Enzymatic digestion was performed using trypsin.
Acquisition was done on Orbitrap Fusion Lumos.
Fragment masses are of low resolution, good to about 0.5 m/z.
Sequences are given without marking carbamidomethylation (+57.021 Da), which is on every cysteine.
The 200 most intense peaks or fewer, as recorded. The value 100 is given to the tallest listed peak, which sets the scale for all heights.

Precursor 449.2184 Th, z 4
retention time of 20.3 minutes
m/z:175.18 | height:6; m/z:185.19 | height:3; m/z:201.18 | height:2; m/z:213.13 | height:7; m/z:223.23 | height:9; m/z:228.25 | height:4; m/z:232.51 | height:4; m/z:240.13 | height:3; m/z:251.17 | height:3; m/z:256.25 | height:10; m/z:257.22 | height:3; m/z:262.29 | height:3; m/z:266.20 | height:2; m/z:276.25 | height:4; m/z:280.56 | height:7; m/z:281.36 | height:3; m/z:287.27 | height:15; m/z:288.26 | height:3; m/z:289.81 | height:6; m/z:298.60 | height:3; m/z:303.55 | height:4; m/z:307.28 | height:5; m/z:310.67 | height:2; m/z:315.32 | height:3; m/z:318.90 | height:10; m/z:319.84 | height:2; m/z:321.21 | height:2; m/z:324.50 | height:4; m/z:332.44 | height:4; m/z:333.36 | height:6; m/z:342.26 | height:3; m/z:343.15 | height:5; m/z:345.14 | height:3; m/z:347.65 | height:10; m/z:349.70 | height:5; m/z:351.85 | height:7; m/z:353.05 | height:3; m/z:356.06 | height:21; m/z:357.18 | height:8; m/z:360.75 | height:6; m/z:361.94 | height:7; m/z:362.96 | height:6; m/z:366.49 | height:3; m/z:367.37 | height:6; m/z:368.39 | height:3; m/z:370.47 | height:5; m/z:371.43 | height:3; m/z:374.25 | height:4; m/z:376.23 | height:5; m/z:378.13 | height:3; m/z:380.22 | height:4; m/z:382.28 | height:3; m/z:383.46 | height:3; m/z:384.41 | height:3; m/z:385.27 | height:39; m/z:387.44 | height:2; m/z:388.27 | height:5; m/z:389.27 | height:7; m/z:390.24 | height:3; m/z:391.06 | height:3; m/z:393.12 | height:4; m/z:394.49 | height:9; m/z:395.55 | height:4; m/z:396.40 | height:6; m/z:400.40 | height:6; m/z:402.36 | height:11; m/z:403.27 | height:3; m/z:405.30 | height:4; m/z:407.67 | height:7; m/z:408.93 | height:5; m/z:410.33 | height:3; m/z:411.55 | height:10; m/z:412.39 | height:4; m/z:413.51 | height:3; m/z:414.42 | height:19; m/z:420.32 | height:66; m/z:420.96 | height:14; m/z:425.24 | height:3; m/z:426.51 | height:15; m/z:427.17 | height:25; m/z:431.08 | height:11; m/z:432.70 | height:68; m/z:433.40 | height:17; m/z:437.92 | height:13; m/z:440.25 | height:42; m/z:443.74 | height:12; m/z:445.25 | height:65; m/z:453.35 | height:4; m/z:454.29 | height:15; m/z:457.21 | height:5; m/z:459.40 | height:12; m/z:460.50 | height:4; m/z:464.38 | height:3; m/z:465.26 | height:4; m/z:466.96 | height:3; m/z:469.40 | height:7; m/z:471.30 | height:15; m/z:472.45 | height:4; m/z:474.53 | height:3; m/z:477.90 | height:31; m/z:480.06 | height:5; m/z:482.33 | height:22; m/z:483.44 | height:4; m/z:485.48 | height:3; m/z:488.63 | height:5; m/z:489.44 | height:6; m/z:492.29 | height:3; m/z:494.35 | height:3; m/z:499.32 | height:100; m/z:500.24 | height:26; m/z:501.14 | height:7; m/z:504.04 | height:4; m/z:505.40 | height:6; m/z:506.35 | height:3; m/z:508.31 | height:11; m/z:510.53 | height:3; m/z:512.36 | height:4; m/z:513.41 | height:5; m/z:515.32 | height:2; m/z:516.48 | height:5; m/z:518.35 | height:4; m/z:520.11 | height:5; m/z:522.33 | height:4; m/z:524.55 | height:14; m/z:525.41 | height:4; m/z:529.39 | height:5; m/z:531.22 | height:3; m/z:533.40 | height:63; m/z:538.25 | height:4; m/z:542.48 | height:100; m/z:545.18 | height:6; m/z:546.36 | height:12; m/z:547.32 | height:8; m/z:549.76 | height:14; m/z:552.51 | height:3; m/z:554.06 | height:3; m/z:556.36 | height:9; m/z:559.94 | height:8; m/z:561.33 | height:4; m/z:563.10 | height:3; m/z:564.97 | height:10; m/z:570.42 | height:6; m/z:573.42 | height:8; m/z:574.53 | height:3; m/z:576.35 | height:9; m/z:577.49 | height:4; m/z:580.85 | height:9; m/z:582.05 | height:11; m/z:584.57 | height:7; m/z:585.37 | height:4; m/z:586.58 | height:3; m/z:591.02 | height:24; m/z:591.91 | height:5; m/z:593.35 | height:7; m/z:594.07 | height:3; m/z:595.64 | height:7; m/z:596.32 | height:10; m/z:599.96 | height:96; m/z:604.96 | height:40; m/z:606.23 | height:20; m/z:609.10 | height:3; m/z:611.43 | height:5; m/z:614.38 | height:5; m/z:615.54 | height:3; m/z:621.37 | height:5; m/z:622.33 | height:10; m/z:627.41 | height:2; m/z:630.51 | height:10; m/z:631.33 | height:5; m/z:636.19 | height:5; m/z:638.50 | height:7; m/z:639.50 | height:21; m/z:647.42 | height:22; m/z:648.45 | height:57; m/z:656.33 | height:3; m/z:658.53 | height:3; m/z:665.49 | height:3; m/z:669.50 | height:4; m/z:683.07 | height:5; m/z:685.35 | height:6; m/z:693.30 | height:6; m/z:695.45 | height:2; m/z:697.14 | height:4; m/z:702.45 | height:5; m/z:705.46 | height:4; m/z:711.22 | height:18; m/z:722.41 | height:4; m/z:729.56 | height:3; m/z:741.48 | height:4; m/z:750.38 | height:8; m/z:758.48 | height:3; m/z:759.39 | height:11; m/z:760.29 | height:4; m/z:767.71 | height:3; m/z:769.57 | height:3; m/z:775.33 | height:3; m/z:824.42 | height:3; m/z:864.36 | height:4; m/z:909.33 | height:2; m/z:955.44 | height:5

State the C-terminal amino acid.
Arginine [R].

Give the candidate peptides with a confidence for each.
RVENPDEDHEERIR
Assignment confidence: 0.99
Next best: nothing close

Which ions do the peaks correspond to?
499.32  b4
542.48  y8^2
599.96  y9^2
432.70  y10^3
648.45  y10^2
385.27  b3
477.90  y7^2
500.24  b4 13C
482.33  b4-NH3
711.22  b6
287.27  y4^2
420.96  b7^2
256.25  b2
596.32  b5
556.36  y4-NH3
573.42  y4
175.18  y1
702.45  y5
955.44  b8
483.44  b4-NH3 13C
574.53  y4 13C

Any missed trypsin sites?
2 found, after R1 and R12.

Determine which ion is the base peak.
At m/z 499.32: b4, corresponding to the first 4 residues (RVEN), charge 1+.

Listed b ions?
b2, b3, b4, b5, b6, b7 and b8.